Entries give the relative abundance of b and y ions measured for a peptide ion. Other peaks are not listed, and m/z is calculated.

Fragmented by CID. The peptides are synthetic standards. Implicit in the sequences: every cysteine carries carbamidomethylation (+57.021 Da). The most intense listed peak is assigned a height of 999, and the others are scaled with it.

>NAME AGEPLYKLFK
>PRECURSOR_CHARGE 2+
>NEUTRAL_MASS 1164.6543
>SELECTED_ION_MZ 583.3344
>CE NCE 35
454.784 (999) "y_7^2"
908.560 (539) "y_7"
510.282 (320) "b_9^2"
698.424 (140) "y_5"
1019.556 (120) "b_9"
535.360 (90) "y_4"
547.816 (90) "y_9^2"
631.309 (80) "b_6"
872.488 (80) "b_8"
811.508 (70) "y_6"
258.108 (60) "b_3"
294.181 (60) "y_2"
407.265 (50) "y_3"
1037.603 (50) "y_8"
468.245 (40) "b_5"
519.305 (30) "y_8^2"
759.404 (30) "b_7"
436.747 (20) "b_8^2"
//

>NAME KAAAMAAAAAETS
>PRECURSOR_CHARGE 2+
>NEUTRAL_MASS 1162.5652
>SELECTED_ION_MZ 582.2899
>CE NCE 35
529.769 (999) "b_12^2"
957.482 (450) "b_11"
828.440 (240) "b_10"
479.245 (230) "b_11^2"
757.403 (220) "b_9"
686.365 (170) "b_8"
615.328 (130) "b_7"
414.723 (120) "b_10^2"
473.254 (120) "b_5"
544.291 (120) "b_6"
549.251 (120) "y_6"
207.098 (100) "y_2"
478.214 (100) "y_5"
342.214 (80) "b_4"
691.326 (70) "y_8"
620.289 (60) "y_7"
407.177 (50) "y_4"
822.366 (50) "y_9"
336.140 (40) "y_3"
893.403 (30) "y_10"
271.176 (20) "b_3"
379.205 (20) "b_9^2"
1058.530 (20) "b_12"
//

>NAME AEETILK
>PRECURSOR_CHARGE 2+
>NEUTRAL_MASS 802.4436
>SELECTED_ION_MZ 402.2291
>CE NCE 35
603.371 (999) "y_5"
201.087 (420) "b_2"
474.329 (120) "y_4"
260.197 (70) "y_2"
147.113 (60) "y_1"
732.414 (60) "y_6"
657.345 (50) "b_6"
330.130 (40) "b_3"
373.281 (30) "y_3"
544.261 (30) "b_5"
366.711 (20) "y_6^2"
431.177 (20) "b_4"
//

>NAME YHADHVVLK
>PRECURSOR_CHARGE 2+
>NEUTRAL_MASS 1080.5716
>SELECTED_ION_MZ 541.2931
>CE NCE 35
781.457 (999) "y_7"
301.130 (599) "b_2"
459.761 (500) "y_8^2"
822.389 (190) "b_7"
935.473 (180) "b_8"
710.420 (170) "y_6"
595.393 (150) "y_5"
372.167 (100) "b_3"
487.194 (90) "b_4"
411.698 (70) "b_7^2"
723.321 (70) "b_6"
260.197 (60) "y_2"
468.240 (60) "b_8^2"
359.265 (50) "y_3"
362.164 (30) "b_6^2"
458.334 (30) "y_4"
624.253 (30) "b_5"
918.516 (20) "y_8"
//